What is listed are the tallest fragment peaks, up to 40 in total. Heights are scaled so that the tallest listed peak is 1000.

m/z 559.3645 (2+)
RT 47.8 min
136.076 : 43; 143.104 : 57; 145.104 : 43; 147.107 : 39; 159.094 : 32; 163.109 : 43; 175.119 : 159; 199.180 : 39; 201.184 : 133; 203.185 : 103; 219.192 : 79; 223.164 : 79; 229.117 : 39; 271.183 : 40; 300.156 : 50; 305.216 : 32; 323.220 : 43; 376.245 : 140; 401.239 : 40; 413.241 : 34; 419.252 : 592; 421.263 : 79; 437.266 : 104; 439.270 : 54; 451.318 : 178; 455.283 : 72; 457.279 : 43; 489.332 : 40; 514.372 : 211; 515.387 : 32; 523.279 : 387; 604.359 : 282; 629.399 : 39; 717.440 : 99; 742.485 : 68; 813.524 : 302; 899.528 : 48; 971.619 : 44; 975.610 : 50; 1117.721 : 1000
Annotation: 175.119 y1 | 376.245 b1 | 455.283 int. LDIL | 489.332 b2 | 514.372 y4 | 604.359 b3 | 629.399 y5 | 717.440 b4 | 742.485 y6 | 1117.721 p
Suggested sequence: [+304.2054]-ALDILIR
Confidence: 0.90
Other candidates: [+304.2054]-AIDIILR [0.05]
Mass alone cannot separate the I and L versions.
PTMs: an iTRAQ 8-plex tag on the N-terminus | Chemical formula: C44[13C]7H92N13[15N]O13 | Precursor error: -2.6 ppm | Bonds covered: 5 of 6 | Stretches of unproven order: none

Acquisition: The biological material was derived from Homo sapiens. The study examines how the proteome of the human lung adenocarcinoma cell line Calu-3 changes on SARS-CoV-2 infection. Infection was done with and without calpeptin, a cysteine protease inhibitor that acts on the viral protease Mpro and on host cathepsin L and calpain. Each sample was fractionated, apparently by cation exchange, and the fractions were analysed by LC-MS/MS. Conditions of this sample: strain: Calu-3; material: cells. Enzymatic digestion was performed using trypsin. For these measurements the instrument was TripleTOF 5600.